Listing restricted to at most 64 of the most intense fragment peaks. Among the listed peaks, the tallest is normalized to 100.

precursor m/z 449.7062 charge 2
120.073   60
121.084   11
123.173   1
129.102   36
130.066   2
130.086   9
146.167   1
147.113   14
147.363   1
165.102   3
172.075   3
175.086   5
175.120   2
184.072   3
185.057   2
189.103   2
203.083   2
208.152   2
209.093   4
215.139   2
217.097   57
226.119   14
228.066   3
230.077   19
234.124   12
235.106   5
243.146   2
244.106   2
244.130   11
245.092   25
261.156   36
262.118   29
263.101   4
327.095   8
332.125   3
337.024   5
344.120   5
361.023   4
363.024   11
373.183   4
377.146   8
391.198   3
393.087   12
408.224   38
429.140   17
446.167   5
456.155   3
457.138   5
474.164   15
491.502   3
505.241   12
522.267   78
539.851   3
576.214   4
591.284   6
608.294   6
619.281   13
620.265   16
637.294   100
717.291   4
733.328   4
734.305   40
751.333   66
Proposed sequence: FNN[+0.9840]NFNK, 0.99
Formula: C40H55N11O13
Calculated mass: 897.3981 Da
Cleavages seen: 6 of 6
Source protein: Merozoite surface protein 1 (MSP1, Q8I0U8)
Position in protein: 521-527
Neutral mass: 897.398 Da
Residues whose order the peaks leave open: none
Annotated peaks:
y_1-H2O	129.102
y_1-NH3	130.086
y_1	147.113
int(NN[+0.9840])	230.077
a_2	234.124
y_2-H2O	243.146
b_2-H2O	244.106
y_2-NH3	244.130
b_2-NH3	245.092
y_2	261.156
b_2	262.118
int(NN[+0.9840]N)	344.120
b_3	377.146
y_3-NH3	391.198
y_3	408.224
b_4-NH3	474.164
y_4-NH3	505.241
y_4	522.267
y_5-NH3	620.265
y_5	637.294
y_6-NH3	734.305
y_6	751.333

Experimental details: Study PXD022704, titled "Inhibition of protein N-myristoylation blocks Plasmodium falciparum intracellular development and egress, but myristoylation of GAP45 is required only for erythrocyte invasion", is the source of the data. Sample species: Plasmodium falciparum 3D7. Sample conditions: strain: 3D7; material: schizont-stage parasites (saponin-lysed infected erythrocytes); treatment: vehicle (DMSO); time: 11 hours labelling, 34 to 45 hours post-invasion; medium: RPMI 1640 with Albumax II; extract: YnMyr-labelled proteins, neutravidin enriched. Digestion enzyme: trypsin. The instrument in this experiment was Q Exactive.